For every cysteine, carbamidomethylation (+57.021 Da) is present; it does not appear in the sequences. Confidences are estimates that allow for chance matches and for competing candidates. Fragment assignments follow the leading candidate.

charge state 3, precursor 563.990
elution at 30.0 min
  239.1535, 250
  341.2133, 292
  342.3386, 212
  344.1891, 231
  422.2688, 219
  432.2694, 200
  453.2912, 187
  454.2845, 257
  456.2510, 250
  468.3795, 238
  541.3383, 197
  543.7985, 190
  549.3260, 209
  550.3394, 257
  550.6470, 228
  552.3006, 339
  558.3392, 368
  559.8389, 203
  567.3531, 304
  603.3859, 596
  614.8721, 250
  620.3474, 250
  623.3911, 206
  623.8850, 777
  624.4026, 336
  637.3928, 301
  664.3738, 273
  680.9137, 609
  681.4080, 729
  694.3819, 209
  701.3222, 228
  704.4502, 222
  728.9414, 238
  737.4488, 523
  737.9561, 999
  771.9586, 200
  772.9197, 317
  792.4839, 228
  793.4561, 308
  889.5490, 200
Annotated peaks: 422.2688 [y3], 453.2912 [y7++], 456.2510 [internal IDLN], 550.3394 [y4], 558.3392 [y9-NH3++], 614.8721 [y10-NH3++], 623.3911 [y10++], 664.3738 [y5], 680.9137 [y11++], 728.9414 [y12-NH3++], 737.4488 [y12++], 792.4839 [y6], 793.4561 [y13-NH3++]
Best match: SEIDLNLIKNQFKK
Confidence in the match: 99%
Calculated monoisotopic mass: 1688.9461 Da; Share of listed intensity explained: 31%; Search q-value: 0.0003; Residues whose order the peaks leave open: S1-E2, L5-L7, F12-K14

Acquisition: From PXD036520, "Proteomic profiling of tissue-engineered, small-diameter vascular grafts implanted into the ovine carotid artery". Organism(s): Ovis aries. Proteolysis was carried out with trypsin. Run on timsTOF Pro.